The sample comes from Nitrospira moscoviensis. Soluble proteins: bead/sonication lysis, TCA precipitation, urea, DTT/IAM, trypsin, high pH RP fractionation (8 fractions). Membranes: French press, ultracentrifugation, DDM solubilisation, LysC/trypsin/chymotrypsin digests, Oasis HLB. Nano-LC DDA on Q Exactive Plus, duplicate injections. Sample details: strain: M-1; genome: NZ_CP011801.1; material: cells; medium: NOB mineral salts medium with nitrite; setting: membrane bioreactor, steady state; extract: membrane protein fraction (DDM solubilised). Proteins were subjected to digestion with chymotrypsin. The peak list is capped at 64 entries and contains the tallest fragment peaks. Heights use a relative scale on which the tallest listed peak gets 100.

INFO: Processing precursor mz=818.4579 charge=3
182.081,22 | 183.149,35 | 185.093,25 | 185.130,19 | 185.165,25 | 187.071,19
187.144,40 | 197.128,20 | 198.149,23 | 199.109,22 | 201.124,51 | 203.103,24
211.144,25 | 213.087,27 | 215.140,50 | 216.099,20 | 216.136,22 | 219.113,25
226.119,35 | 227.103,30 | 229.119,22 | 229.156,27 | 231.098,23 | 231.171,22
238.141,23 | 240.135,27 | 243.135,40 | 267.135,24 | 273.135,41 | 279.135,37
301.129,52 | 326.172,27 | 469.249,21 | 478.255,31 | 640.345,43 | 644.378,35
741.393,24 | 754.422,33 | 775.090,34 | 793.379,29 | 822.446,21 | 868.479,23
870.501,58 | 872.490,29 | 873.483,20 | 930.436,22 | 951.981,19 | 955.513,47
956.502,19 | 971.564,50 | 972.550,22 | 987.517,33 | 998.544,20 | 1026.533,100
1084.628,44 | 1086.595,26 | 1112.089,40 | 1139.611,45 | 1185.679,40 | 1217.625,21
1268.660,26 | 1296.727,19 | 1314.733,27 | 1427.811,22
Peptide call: DLQRQINSALETLTPREEKVL (prob. 90%)
Chemical formula: C105H181N31O36
Precursor error: +9.5 ppm
Backbone bonds with an ion: 11 of 20
Species: Nitrospira moscoviensis
Precursor neutral mass: 2452.352 Da
Peak labels: 201.124: a2, 229.119: b2, 231.171: y2, 469.249: b8-H2O++, 478.255: b8++, 640.345: internal PREEK, 754.422: b6, 868.479: b7, 870.501: y7, 955.513: b8, 971.564: y8, 998.544: a9, 1026.533: b9, 1084.628: y9, 1112.089: b19++, 1139.611: b10, 1185.679: y10, 1268.660: b11, 1296.727: y11-H2O, 1314.733: y11, 1427.811: y12